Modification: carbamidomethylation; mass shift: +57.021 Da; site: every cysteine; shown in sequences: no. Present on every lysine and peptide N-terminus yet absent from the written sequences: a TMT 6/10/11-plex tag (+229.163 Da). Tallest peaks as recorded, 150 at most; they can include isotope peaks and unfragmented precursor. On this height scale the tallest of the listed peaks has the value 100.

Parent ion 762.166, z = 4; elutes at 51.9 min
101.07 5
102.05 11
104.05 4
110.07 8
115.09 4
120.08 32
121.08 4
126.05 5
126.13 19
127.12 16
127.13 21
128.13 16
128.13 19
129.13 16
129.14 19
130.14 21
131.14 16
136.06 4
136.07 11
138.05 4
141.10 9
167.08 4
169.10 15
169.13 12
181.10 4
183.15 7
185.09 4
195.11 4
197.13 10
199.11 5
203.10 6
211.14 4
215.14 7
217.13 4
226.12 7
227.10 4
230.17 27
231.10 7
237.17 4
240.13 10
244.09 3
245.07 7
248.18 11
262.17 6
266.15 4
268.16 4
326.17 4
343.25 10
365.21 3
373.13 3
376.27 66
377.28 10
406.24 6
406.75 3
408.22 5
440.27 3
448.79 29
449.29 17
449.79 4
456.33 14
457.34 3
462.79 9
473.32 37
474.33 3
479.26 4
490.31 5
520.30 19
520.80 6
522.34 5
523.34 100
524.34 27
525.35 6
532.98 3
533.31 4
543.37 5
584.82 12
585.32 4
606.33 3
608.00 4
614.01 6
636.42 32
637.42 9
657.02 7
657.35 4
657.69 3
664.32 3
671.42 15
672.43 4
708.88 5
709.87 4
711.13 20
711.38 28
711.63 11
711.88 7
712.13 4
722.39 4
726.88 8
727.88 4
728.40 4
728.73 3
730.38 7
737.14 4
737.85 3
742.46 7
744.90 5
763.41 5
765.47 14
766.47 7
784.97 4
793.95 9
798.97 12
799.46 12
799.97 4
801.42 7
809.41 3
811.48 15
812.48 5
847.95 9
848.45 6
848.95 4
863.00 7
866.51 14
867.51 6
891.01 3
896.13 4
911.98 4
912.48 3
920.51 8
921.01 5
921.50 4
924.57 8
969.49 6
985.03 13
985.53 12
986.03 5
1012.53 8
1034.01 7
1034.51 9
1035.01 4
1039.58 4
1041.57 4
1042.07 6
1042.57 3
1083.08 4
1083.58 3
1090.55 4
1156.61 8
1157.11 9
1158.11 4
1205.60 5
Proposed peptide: LISQAS(ph)IDEAKQDELTEIFK (confidence 99%)
Molecular formula: C124[13C]12H225N27[15N]3O45P | Theoretical neutral mass: 3044.6291 Da | Matched intensity: 61% | Cleavages seen: 15 of 19 | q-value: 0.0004 | Protein match: Ubiquitin-associated domain-containing protein 1 (ubac1, A0A8M9PKK5) | Species: Danio rerio
What each peak is: y2 (523.34); y1 (376.27); y3 (636.42); imm(F) (120.08); y2 isotope (524.34); tag ion (230.17); reporter (127.13); reporter (130.14); reporter (129.14); reporter (128.13); reporter (126.13); reporter (131.14); reporter (127.12); reporter (129.13); reporter (128.13); b6-H3PO4 (811.48); b4 (671.42); y5 (866.51); y4 (765.47); b2 (456.33); b14-H3PO4++ (985.03); b11-H3PO4++ (798.97); b14-H3PO4++ isotope (985.53); b11-H3PO4++ isotope (799.46); imm(E) (102.05); internal-LT-H2O (197.13); y1 isotope (377.28); b1 (343.25); b14++ isotope (1034.51); y3 isotope (637.42); b11++ (847.95); b17-H3PO4++ isotope (1157.11); b13-H3PO4++ (920.51); b17-H3PO4++ (1156.61); y13++ (1012.53); b7-H3PO4 (924.57); b12-H3PO4++ (863.00); internal-TE (231.10); b5 (742.46); y4 isotope (766.47); b14++ (1034.01); internal-LT (215.14); internal-KQDE (730.38); internal-DE (245.07); b13++ (969.49); y2++ (262.17); b11++ isotope (848.45); b15-H3PO4++ isotope (1042.07); internal-TE-CO (203.10); y2 2nd isotope (525.35); imm(Q) (101.07); b3 (543.37); b13-H3PO4++ isotope (921.01); b14-H3PO4++ 2nd isotope (986.03); b6-H3PO4 isotope (812.48); b17++ (1205.60); b8-H3PO4 (1039.58); b14++ 2nd isotope (1035.01); b11-H3PO4++ 2nd isotope (799.97); b4 isotope (672.43); b12++ (911.98); imm(F) isotope (121.08); b11++ 2nd isotope (848.95); b15-H3PO4++ (1041.57); b12++ isotope (912.48); b15-H3PO4++ 2nd isotope (1042.57); internal-QD (244.09); internal-QDE (373.13); b2 isotope (457.34)

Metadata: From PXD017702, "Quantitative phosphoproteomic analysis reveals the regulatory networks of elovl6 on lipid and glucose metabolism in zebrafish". Taxonomy: Danio rerio. Experimental condition: material: liver; extract: IMAC phosphopeptide enrichment; tmt mix: wild type and elovl6 knockout livers. Protease used: trypsin. Acquisition details: instrument Q Exactive Plus, fragmentation HCD.